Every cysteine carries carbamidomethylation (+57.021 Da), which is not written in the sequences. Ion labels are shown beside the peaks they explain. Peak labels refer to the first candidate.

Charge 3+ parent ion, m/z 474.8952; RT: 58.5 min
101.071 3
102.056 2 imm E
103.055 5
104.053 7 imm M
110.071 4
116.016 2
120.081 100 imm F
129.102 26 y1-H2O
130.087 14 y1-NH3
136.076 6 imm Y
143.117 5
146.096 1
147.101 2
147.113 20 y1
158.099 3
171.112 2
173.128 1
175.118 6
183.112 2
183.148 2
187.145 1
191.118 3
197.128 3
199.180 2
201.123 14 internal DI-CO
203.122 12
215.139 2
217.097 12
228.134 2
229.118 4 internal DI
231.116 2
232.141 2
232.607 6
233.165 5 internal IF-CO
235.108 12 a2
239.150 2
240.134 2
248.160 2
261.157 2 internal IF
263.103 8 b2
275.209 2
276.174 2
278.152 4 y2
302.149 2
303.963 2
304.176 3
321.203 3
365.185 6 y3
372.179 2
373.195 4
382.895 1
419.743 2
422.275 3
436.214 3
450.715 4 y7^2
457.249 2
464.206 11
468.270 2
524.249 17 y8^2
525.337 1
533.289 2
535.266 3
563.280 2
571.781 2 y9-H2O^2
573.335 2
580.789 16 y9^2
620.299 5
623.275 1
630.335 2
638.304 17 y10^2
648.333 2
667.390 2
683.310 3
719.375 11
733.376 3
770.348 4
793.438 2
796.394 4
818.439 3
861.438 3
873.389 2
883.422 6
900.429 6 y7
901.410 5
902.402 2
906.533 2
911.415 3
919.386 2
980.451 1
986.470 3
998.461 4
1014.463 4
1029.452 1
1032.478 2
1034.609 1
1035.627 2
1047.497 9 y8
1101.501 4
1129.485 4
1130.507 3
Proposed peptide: FDIFSRYESMK
Estimated probability: 99%
Modifications: none | Theoretical neutral mass: 1421.6649 Da | Share of listed intensity explained: 55% | Cleavages seen: 7 of 10 | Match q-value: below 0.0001 | Protein match: Titin (Ttn, A2ASS6) | Organism: Mus musculus | Measured neutral mass: 1421.664 Da

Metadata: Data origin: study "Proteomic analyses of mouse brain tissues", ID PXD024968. The analysed material came from Mus musculus. Protein cleavage by trypsin. Tandem mass spectra were obtained on Q Exactive HF by means of HCD fragmentation.